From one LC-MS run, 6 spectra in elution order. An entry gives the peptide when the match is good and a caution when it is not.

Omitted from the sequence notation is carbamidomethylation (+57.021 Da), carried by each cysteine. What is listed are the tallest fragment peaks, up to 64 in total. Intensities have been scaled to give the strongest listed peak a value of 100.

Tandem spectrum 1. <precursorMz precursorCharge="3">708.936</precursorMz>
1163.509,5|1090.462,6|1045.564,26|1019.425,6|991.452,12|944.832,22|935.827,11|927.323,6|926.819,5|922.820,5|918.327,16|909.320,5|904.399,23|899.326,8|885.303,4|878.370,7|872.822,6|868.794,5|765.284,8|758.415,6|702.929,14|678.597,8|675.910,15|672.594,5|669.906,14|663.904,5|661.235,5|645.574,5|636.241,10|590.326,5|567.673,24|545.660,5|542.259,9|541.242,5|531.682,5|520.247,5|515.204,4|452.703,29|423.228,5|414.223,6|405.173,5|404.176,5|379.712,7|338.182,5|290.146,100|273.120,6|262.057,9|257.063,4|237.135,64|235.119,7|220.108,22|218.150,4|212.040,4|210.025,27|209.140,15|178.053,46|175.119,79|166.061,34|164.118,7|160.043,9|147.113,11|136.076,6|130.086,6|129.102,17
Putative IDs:
1. VHTECCHGDLLECADDR plus a potassium ion in place of a proton (+37.956 Da), site not determined (strong, 90%)
Peak identities: 175.119 y1, 209.140 a2, 237.135 b2, 273.120 y2-NH3, 290.146 y2, 338.182 b3, 405.173 y3, 567.673 b9(2+), 636.241 y5, 675.910 y16(3+), 702.929 p-H2O(3+), 765.284 y6, 878.370 y7, 885.303 y14-H2O(2+), 909.320 b15-H2O(2+), 918.327 b15(2+), 935.827 y15-H2O(2+), 944.832 y15(2+), 991.452 y8, 1163.509 y10

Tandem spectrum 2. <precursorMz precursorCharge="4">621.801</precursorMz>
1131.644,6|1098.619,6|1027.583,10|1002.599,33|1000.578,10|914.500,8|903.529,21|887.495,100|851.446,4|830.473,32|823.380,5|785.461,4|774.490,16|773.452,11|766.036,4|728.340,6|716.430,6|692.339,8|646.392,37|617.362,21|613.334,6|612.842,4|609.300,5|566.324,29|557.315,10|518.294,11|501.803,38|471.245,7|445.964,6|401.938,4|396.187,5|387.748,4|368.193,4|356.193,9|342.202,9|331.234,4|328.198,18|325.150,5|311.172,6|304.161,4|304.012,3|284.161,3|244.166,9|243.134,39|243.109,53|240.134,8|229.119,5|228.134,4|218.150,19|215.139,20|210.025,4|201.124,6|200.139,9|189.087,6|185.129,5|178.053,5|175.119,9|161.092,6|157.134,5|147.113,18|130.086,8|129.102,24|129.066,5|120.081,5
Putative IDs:
1. TSLATFHEGKHN[+0.9840]ISHMSMDIAR (very weak, 30%)
2. TSLATFHEGKHNISHMSMDIAR picked at isotope +1 (very weak, 10%)
Either deamidation, or the instrument picked a heavier isotope.
Peak identities (top candidate): 120.081 F immonium, 161.092 a2, 175.119 y1, 189.087 b2, 284.161 b3-H2O, 692.339 y6, 728.340 y19(3+), 766.036 y20(3+), 823.380 y7

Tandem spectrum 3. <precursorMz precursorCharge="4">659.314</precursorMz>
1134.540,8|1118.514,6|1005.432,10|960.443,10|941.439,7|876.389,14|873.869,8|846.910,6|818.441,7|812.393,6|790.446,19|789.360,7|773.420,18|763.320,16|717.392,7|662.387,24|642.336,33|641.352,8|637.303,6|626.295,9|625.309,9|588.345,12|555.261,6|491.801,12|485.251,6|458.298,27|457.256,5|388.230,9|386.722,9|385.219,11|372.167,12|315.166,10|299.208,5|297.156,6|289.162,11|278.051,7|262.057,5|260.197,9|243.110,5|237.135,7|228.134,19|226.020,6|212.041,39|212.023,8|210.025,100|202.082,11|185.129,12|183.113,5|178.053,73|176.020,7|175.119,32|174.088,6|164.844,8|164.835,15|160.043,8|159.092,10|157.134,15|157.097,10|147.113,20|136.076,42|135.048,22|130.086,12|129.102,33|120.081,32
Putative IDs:
1. VGAVDADKHHSLGGQYGVQGFPTIK and an iron(III) ion in place of three protons (+52.911 Da), position not fixed by the fragments (weak, 40%)
Peak identities: 120.081 F immonium, 129.102 a2, 130.086 y1-NH3, 136.076 Y immonium, 147.113 y1, 157.097 b2, 228.134 b3, 243.110 int(GGQ), 260.197 y2, 315.166 int(ADK), 386.722 y7-H2O(2+), 458.298 y4, 588.345 y5-NH3, 662.387 y6, 763.320 b15(2+), 773.420 y7-NH3, 790.446 y7

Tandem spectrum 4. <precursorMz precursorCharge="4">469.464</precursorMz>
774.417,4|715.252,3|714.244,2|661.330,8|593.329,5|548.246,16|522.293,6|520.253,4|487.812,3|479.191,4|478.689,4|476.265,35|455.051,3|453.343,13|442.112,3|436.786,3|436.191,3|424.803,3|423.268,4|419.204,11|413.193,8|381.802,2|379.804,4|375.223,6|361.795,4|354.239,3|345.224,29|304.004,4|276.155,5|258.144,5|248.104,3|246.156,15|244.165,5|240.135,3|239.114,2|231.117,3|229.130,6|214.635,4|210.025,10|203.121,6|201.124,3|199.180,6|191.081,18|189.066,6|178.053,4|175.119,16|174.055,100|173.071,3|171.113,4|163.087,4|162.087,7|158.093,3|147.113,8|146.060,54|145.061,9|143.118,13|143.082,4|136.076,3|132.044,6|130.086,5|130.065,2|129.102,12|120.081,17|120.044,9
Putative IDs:
1. RFDEILEASDGIMVAR with an iron(III) ion in place of three protons (+52.911 Da) (unlocalised) (strong, 90%)
Peak identities: 120.081 F immonium, 158.093 y1-NH3, 175.119 y1, 229.130 y2-NH3, 246.156 y2, 345.224 y3, 419.204 b3, 476.265 y4, 478.689 b7(2+), 479.191 b7(2+) iso1, 520.253 a4, 548.246 b4, 661.330 b5, 774.417 b6

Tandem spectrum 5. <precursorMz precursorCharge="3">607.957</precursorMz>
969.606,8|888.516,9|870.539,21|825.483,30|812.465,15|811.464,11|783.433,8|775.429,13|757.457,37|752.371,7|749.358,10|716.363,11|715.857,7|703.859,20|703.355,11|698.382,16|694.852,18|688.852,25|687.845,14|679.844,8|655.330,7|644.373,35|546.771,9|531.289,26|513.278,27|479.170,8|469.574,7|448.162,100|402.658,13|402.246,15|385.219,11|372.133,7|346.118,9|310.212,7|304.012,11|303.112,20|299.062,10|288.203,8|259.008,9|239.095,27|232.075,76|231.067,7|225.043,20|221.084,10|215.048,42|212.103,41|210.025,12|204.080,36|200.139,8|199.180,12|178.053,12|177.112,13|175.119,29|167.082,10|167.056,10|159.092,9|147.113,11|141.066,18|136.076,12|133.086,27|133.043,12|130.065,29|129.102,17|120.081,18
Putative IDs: unassigned

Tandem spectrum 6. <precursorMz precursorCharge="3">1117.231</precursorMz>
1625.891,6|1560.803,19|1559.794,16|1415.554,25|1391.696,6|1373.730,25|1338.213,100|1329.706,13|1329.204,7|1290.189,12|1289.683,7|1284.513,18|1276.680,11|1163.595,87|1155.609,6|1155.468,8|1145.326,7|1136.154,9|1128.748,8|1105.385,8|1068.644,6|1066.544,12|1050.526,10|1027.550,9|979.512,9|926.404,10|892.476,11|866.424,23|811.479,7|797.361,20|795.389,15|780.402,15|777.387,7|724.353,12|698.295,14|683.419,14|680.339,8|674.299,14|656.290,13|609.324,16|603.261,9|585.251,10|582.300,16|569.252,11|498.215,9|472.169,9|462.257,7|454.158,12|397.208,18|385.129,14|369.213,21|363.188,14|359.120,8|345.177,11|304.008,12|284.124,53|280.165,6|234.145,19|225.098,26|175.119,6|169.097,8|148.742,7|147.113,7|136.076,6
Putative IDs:
1. ESDTGLAPPALWDLAADKQTLQSEQPLQVAR picked at isotope +1 (strong, 90%)
Elemental formula: C146H234N40O50
Backbone bonds with an ion: 9 of 30
Peak identities: 175.119 y1, 472.169 b5-H2O, 585.251 b6-H2O, 603.261 b6, 656.290 b7-H2O, 674.299 b7, 680.339 int(PPALWD), 683.419 y6, 811.479 y7, 1027.550 y9, 1155.609 y10, 1289.683 y23(2+), 1290.189 y23(2+) iso1, 1329.204 y24-H2O(2+), 1329.706 y24-NH3(2+), 1338.213 y24(2+), 1373.730 y25(2+), 1625.891 y14

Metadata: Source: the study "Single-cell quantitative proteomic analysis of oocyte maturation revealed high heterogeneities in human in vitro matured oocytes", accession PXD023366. Sample from Homo sapiens. Single-cell label-free proteomics compared human oocytes at the germinal vesicle (immature) stage with metaphase II oocytes matured in vitro or in vivo, to describe protein changes during maturation and heterogeneity of in vitro matured oocytes. Several oocytes were often taken from the same donor. Conditions of this sample: material: oocyte (single cell); time: metaphase II; treatment: in vivo maturation. Proteolysis: trypsin. Instrument: Q Exactive HF; fragmentation: HCD.